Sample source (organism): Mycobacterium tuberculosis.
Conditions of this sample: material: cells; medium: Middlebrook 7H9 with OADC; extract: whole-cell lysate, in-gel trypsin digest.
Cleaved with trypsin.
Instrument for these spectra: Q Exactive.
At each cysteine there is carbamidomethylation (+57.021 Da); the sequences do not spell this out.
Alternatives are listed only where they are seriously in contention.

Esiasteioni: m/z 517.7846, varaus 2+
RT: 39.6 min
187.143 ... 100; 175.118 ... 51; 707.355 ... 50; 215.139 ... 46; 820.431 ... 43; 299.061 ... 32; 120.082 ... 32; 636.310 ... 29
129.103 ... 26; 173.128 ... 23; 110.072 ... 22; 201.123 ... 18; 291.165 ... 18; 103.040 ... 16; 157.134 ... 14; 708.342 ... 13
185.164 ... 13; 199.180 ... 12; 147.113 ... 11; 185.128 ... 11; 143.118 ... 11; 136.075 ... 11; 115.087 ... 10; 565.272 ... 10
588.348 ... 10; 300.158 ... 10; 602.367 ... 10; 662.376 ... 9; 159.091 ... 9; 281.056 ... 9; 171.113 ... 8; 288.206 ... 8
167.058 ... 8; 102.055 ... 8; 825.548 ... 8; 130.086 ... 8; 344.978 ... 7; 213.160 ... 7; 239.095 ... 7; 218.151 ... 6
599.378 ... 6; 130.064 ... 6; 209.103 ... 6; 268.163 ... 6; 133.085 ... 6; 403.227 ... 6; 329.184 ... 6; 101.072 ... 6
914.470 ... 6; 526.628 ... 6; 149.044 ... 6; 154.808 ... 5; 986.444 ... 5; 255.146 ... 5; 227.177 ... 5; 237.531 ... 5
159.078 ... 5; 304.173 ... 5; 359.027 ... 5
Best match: TLIAAFNER
Confidence in the match: 99%
Other candidates: none
Elemental formula: C46H75N13O14
Monoisotopic mass: 1033.5556 Da
Explained intensity: 42%
Protein's organism: Mycobacterium tuberculosis
Precursor neutral mass: 1033.555 Da
Residues the ladder does not order: T1-L2, I3-A4, F6-E8
Peaks accounted for: {"102.06": "imm(E)", "120.08": "imm(F)", "157.13": "IA-28 internal", "175.12": "y(1)", "185.13": "IA internal", "187.14": "a(2)", "199.18": "LI-28 internal", "215.14": "b(2)", "227.18": "LI internal", "565.27": "y(4)", "636.31": "y(5)", "820.43": "y(7)"}